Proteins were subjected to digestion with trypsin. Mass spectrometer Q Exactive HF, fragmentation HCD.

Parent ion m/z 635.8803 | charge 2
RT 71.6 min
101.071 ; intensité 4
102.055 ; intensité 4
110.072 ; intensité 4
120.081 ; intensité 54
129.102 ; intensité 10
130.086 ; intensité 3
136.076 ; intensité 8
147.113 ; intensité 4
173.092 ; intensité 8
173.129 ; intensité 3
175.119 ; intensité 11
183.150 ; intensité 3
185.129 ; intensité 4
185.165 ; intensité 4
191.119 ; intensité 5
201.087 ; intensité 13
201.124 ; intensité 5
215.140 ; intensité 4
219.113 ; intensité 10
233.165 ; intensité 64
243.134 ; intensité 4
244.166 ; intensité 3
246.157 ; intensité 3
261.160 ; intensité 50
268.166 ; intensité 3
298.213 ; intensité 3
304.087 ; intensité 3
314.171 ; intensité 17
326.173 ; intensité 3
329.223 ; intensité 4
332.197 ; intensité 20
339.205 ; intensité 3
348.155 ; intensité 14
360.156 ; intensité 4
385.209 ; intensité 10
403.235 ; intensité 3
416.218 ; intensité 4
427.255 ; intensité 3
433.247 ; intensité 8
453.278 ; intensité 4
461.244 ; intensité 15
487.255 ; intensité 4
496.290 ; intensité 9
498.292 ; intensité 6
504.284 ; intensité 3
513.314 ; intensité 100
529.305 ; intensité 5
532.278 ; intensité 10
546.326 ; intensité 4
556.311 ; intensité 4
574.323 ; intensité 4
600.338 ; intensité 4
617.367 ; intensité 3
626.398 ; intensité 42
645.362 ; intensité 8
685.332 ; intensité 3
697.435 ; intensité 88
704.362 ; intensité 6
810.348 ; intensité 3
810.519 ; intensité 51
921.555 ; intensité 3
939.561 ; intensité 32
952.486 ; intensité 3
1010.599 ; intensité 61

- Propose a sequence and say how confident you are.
  LFAELAIPGLAR (99%)

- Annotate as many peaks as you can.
  y5 = 513.314, y7 = 697.435, a2 = 233.165, y10 = 1010.599, imm F = 120.081, y8 = 810.519, b2 = 261.160, y6 = 626.398, y9 = 939.561, b3 = 332.197, int. AEL = 314.171, b4 = 461.244, int. FAE = 348.155, int. AE = 201.087, y1 = 175.119, int. AELA = 385.209, int. FA = 219.113, y5-NH3 = 496.290, b6 = 645.362, a4 = 433.247, int. AE-CO = 173.092, int. FA-CO = 191.119, int. EL = 243.134, imm E = 102.055, b5-H2O = 556.311, b5 = 574.323, int. LA = 185.129, int. EL-CO = 215.140, a5 = 546.326, int. ELAI = 427.255, int. LAI = 298.213, y2 = 246.157, int. IPG = 268.166, a6 = 617.367, int. AIPG = 339.205, y9-H2O = 921.555

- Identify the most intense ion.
  That's y5 at m/z 513.314, in other words the last 5 residues (PGLAR), charge 1+.

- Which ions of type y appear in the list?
  y1, y2, y5, y6, y7, y8, y9 and y10.

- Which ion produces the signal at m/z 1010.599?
  The peak at m/z 1010.599 is assigned to y10, which represents the last 10 residues (AELAIPGLAR), charge 1+.